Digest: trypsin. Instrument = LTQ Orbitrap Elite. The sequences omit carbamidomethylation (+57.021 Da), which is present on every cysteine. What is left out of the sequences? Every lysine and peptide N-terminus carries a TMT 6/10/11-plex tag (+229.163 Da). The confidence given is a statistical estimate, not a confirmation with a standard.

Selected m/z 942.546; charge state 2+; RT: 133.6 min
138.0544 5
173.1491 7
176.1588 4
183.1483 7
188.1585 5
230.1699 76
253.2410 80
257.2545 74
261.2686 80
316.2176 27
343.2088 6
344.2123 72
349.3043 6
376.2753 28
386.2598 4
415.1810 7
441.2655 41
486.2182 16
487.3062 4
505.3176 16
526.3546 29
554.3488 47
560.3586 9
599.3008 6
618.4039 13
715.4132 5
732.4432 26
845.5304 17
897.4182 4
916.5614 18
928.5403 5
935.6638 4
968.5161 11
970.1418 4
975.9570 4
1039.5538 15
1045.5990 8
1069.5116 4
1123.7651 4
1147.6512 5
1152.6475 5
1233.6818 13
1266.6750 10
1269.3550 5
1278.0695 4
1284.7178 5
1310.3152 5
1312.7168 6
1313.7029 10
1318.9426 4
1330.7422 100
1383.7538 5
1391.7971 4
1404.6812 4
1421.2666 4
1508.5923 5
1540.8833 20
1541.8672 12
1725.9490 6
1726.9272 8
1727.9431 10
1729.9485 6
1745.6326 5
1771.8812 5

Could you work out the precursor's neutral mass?
1883.077 Da, where the mass equals 2 times (m/z − 1.00728).

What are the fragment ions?
cleaved tag = 230.17, a1 = 316.22, b1 = 344.21, y1 = 376.28, internal PSTE = 415.18, b2 = 441.27, internal PSTEA = 486.22, y2-H2O = 487.31, y2 = 505.32, a3 = 526.35, b3 = 554.35, internal PSTEAI = 599.30, y3 = 618.40, y4-NH3 = 715.41, y4 = 732.44, y5 = 845.53, y6 = 916.56, b7 = 968.52, b8 = 1039.55, y7 = 1045.60, b9 = 1152.65, y9 = 1233.68, b10 = 1266.68, y10-H2O = 1312.72, y10-NH3 = 1313.70, y10 = 1330.74, y12 = 1540.88

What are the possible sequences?
NPLPSTEAINLEK - 99%

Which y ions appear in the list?
y1, y2, y3, y4, y5, y6, y7, y9, y10 and y12.

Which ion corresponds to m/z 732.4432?
m/z 732.4432: y4, the last 4 residues (NLEK), charge 1+.

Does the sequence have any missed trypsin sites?
None present.